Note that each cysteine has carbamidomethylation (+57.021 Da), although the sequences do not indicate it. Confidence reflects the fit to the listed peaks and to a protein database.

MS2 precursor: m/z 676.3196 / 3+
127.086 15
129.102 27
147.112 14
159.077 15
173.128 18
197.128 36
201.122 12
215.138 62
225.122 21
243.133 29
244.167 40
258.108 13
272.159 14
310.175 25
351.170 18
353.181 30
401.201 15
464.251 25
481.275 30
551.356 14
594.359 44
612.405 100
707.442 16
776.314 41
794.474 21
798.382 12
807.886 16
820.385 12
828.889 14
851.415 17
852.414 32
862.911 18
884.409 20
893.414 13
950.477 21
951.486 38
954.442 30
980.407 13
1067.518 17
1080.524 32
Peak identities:
- 129.102: y1-H2O
- 147.112: y1
- 215.138: a2
- 225.122: b2-H2O
- 243.133: b2
- 310.175: y2
- 353.181: b3-H2O
- 464.251: y3-NH3
- 481.275: y3
- 594.359: y4
- 707.442: y5
- 794.474: y6
- 828.889: y13^2+
- 884.409: y14-NH3^2+
Proposed peptide: ELQEMDKDDESLIK(carb)YK
Confidence: 0.90
Could also be: none
Modified residues: carbamylation on K14
Molecular formula: C86H139N21O33S
Theoretical neutral mass: 2025.9565 Da
Precursor mass error: -9.6 ppm
Cleavages seen: 8 of 15
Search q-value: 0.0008
Precursor neutral mass: 2025.937 Da
Stretches of unproven order: E1-L2, E4-E10

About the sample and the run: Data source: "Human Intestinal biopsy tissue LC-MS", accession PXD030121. Species sampled: Homo sapiens. Experimental condition: material: colon biopsy tissue; clinical group: severe ulcerative colitis; treatment: none (no infliximab history). Digestion of the proteins employed trypsin. For these measurements the instrument was Orbitrap Exploris 480 and fragmentation was done by HCD.